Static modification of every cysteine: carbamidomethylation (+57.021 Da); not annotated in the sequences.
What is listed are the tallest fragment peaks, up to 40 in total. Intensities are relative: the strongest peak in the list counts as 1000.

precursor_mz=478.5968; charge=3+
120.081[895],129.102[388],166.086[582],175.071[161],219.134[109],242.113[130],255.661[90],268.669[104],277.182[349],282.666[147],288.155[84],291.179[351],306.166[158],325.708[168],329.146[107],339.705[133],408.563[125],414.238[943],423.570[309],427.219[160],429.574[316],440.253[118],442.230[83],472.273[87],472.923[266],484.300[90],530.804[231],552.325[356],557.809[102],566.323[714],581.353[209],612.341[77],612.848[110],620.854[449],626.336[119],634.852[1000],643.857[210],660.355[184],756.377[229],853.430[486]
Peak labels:
166.09: y1+ +F
756.38: y6+
853.43: y7+ +P
427.22: y7++
255.66: b4++
581.35: b5+ +A
291.18: b5++
339.71: b6++ +P
530.80: b9++ +PRE
566.32: b10++ +A
634.85: b11++ +H
282.67: b5-NH3++
557.81: b10-NH3++
626.34: b11-NH3++
472.92: parent-NH3+++
120.08: imm. F
Call: KRQPAPPREAHF [0.99]
Molecular formula: C64H100N22O16 | Error: -0.1 ppm | Backbone bonds with an ion: 6 of 11 | Precursor neutral mass: 1432.769 Da

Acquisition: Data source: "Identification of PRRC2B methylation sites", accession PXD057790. In terms of species, the sample is from Homo sapiens. Conditions of this sample: strain: HEK 293T; extract: chymotrypsin digest. Proteins were cut into peptides with chymotrypsin. Instrument: Q Exactive (fragmentation by HCD).